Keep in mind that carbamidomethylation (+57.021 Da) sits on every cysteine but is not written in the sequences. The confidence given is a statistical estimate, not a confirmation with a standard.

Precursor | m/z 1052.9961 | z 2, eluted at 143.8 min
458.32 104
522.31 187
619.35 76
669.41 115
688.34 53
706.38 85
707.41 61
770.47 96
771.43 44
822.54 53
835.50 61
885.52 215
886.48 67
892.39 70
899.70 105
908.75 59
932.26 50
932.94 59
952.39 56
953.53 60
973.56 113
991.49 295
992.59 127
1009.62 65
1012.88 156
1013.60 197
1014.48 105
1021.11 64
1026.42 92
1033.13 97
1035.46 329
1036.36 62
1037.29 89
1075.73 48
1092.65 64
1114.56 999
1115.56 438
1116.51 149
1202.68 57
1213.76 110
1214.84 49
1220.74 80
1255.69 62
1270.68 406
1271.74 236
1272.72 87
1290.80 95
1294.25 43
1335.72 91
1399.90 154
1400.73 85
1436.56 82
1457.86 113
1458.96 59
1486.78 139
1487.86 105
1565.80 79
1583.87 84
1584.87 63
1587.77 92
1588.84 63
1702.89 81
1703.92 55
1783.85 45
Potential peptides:
#1 AFALDTSEGVTQDTFSLM(+15.99)R (almost certain, 99%)
PTMs: oxidation on M18 | Matched intensity: 73% | Bond coverage: 14 of 18 | Precursor neutral mass: 2103.978 Da | Residues whose order the peaks leave open: A1-A3, S16-L17, M18-R19
Assignments: 522.31 y4, 619.35 b6, 669.41 y5, 688.34 b7-18, 706.38 b7, 770.47 y6, 771.43 y6 iso1, 835.50 b8, 885.52 y7, 886.48 y7 iso1, 892.39 b9, 899.70 y16-18^2, 908.75 y16^2, 973.56 b10-18, 991.49 b10, 992.59 b10 iso1, 1013.60 y8, 1014.48 y8 iso1, 1092.65 b11, 1114.56 y9, 1115.56 y9 iso1, 1202.68 b12-18, 1213.76 y10, 1214.84 y10 iso1, 1220.74 b12, 1270.68 y11, 1271.74 y11 iso1, 1335.72 b13, 1399.90 y12, 1400.73 y12 iso1, 1486.78 y13, 1487.86 y13 iso1, 1565.80 b15-18, 1583.87 b15, 1584.87 b15 iso1, 1587.77 y14, 1588.84 y14 iso1, 1702.89 y15, 1703.92 y15 iso1, 1783.85 b17

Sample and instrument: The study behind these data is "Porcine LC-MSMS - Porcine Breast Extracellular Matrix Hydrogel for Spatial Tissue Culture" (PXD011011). The sample is from Sus scrofa domesticus. Sample conditions: material: decellularized breast fatty tissue extracellular matrix. The digestion used trypsin. Note that the instrument was LTQ Orbitrap Elite. Low-resolution MS/MS; allow 0.5 m/z on fragment masses.